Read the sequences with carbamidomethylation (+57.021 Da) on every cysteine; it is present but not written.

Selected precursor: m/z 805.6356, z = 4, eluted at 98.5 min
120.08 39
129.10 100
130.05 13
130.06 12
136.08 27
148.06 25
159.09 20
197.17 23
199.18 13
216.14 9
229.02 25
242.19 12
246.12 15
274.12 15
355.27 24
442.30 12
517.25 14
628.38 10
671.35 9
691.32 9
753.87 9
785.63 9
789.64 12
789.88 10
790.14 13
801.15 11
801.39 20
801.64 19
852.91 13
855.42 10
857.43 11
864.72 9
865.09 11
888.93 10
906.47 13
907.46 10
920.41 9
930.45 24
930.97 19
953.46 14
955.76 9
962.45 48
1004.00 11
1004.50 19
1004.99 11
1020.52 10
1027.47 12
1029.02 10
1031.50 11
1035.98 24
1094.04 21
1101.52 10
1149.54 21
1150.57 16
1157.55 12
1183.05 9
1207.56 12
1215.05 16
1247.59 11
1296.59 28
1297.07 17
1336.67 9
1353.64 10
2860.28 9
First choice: KLISWYDNEFGYSNRVVDLMAHM[Oxidation]ASKE, probability 0.55; else KLISWYDNEFGYSNRVVDLM[Oxidation]AHMASKE, probability 0.45
Positional isomers that this scan does not fully resolve.
Source protein: Glyceraldehyde-3-phosphate dehydrogenase (GAPDH, P04406)
Protein positions: 309-335
Precursor neutral mass: 3218.513 Da
Peaks accounted for (best match): 148.06 y1 | 920.41 y8 | 517.25 y9^2 | 1247.59 y11 | 962.45 y17^2 | 1035.98 y18^2 | 1157.55 y20^2 | 1215.05 y21^2 | 1296.59 y22^2 | 864.72 y22^3 | 955.76 y24^3 | 242.19 b2 | 355.27 b3 | 442.30 b4 | 628.38 b5 | 906.47 b7 | 1020.52 b8 | 1149.54 b9 | 1353.64 b11 | 1094.04 b18^2 | 1150.57 b19^2 | 130.05 y1-H2O | 953.46 y17-H2O^2 | 1004.00 y18-CH4SO^2 | 1027.47 y18-NH3^2 | 1183.05 y21-CH4SO^2 | 1207.56 b20-NH3^2 | 789.64 parent-CH4SO^4 | 801.15 parent-H2O^4 | 801.39 parent-NH3^4 | 216.14 int(SK) | 246.12 int(SW-CO) | 274.12 int(SW) | 120.08 imm(F) | 136.08 imm(Y) | 159.09 imm(W) | 789.88 parent-CH4SO^4+i | 790.14 parent-CH4SO^4+2i | 801.64 parent-NH3^4+i | 1004.50 y18-CH4SO^2+i

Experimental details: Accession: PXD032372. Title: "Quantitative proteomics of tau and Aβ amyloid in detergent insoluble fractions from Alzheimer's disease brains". The sample was taken from Homo sapiens. Sample conditions: material: frontal cortex; clinical group: Alzheimer's disease. Enzymatic digestion was performed using Lys-N. Instrument: Orbitrap Eclipse (fragmentation by HCD).